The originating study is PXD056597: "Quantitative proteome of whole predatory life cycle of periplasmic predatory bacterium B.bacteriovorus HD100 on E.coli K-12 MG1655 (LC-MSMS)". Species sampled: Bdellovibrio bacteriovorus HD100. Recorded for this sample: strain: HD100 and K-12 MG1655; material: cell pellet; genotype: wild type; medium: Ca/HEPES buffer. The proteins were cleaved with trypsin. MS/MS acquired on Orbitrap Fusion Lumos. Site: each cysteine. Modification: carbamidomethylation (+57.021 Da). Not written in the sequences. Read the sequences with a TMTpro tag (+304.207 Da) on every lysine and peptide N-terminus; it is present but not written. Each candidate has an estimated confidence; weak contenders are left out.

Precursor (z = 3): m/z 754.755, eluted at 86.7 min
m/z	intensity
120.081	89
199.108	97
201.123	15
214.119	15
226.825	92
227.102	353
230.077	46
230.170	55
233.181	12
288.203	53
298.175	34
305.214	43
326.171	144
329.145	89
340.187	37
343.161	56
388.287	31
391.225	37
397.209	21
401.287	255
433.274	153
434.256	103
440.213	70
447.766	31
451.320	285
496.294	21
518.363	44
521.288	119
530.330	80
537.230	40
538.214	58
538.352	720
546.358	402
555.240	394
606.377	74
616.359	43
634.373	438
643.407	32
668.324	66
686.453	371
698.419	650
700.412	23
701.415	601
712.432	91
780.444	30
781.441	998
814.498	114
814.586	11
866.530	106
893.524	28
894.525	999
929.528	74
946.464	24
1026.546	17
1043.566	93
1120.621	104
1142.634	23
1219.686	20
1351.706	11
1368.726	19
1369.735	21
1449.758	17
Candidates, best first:
  ESLFLPEVNDLYSK, 0.99
Elemental formula: C92[13C]14H166N18[15N]4O31
Theoretical neutral mass: 2261.2440 Da
Share of listed intensity explained: 71%
Bonds covered: 12 of 13
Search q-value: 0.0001
Source protein: Uncharacterized protein (Bd2306, Q6MKS7)
Organism: Bdellovibrio bacteriovorus
Neutral mass: 2261.243 Da
Order not shown by the fragments: P6-E7
Matched peaks:
immonium F	120.081
internal PE-28	199.108
internal SL	201.123
internal VN	214.119
internal PE	227.102
internal ND	230.077
cleaved tag	305.214
internal PEV	326.171
internal VND	329.145
internal LPE	340.187
internal EVN	343.161
b1	434.256
internal PEVN	440.213
y1	451.320
b2	521.288
y2	538.352
internal PEVND	555.240
a3	606.377
b3-18	616.359
b3	634.373
internal PEVNDL	668.324
y3	701.415
b4	781.441
y4	814.498
a5	866.530
b5	894.525
y5	929.528
y6-17	1026.546
y6	1043.566
b7	1120.621
y7	1142.634
b8	1219.686
y9-17	1351.706
y9	1368.726
y9 13C	1369.735